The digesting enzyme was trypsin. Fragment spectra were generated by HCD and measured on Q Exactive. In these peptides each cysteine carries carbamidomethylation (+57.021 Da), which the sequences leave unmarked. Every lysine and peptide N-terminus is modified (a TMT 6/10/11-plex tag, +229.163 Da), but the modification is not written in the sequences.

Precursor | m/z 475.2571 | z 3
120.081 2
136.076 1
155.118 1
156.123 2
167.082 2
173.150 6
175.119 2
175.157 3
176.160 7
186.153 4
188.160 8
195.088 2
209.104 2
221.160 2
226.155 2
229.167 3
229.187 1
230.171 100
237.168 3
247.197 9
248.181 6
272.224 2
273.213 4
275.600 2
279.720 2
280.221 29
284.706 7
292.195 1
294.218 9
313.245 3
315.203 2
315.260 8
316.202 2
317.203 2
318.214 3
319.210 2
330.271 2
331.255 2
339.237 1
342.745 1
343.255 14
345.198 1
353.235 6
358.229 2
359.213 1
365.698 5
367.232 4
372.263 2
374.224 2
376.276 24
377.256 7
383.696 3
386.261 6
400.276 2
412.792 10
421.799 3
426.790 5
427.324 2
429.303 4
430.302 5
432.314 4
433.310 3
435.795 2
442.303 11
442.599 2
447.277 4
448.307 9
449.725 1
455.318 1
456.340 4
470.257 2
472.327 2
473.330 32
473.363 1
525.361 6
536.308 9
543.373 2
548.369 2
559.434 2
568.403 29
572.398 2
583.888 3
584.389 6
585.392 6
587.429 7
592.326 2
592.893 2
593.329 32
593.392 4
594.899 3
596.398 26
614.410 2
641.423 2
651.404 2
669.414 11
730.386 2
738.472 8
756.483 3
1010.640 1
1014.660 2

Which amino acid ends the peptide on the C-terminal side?
Lysine, written K.

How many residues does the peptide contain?
Length: 8 residues.

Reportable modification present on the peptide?
Yes, it has phosphorylation on S3.

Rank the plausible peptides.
{"IIS(+79.97)AHGCK": "secure, 99%"}

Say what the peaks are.
230.171 (whole tag), 315.260 (a1), 343.255 (b1), 365.698 (y4^2+), 367.232 (b5-H3PO4^2+), 376.276 (y1), 442.599 (parent-H3PO4^3+), 456.340 (b2), 525.361 (b3-H3PO4), 536.308 (y2), 593.329 (y3), 596.398 (b4-H3PO4), 730.386 (y4)

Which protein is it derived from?
Sodium/potassium-transporting ATPase subunit alpha-3 (Atp1a3, Q6PIC6), residues 195 to 202.